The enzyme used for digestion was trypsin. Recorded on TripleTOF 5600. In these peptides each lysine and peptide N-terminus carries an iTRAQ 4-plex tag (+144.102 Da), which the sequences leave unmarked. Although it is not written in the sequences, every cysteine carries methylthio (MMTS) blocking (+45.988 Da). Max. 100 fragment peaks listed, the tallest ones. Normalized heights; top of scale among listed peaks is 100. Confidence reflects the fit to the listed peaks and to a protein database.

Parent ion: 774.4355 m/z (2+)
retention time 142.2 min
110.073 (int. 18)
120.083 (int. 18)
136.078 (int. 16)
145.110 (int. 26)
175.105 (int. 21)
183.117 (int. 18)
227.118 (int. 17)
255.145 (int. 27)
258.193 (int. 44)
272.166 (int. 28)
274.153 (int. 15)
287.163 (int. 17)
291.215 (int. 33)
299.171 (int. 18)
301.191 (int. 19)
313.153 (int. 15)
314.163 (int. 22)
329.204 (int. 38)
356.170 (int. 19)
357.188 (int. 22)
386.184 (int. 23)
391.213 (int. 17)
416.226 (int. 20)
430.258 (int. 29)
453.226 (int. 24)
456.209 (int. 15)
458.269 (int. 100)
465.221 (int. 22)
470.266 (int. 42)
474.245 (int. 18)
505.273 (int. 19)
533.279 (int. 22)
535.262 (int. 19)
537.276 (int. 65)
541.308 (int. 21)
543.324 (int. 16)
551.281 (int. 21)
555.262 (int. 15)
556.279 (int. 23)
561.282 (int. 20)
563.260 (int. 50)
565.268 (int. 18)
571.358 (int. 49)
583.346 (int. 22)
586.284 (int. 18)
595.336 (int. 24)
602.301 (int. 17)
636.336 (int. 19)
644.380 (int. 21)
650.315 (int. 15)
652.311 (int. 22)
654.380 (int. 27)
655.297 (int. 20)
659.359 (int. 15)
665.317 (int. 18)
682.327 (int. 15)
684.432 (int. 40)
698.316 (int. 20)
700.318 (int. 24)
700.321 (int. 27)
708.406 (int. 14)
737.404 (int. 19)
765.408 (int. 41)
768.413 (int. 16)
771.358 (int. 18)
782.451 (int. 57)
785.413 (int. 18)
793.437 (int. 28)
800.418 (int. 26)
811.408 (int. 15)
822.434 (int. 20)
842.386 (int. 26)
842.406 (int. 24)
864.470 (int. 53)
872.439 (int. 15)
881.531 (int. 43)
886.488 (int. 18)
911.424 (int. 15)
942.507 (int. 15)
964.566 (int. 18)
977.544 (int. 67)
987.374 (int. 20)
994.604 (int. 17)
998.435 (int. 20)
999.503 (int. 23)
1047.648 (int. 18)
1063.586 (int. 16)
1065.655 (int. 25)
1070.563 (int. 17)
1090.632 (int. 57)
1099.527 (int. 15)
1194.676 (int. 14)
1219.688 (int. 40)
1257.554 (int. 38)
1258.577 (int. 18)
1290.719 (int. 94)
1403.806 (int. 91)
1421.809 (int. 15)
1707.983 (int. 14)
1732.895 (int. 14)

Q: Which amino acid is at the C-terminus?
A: Arginine, symbol R.

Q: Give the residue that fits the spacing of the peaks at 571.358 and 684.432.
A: The gap comes to 113.074. The residue that fits is leucine or isoleucine (L/I), residue mass 113.084.

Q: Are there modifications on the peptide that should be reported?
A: No reportable modification.

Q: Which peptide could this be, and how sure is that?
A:
1. LAEIIVLDQFSR	near certain

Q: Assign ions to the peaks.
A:
458.269 b3
1290.719 y11
977.544 y8
537.276 y4
1090.632 y9
864.470 y7
571.358 b4
258.193 b1
684.432 b5
1219.688 y10
145.110 tag ion
652.311 y5
120.083 F immonium
391.213 y3-H2O
Probably mixed in: ETGMHAASSLEALVQALPTPR (3+, m/z 775.08): b4 563.260, b5 700.321, b6 771.358, y7 782.451, y9 994.604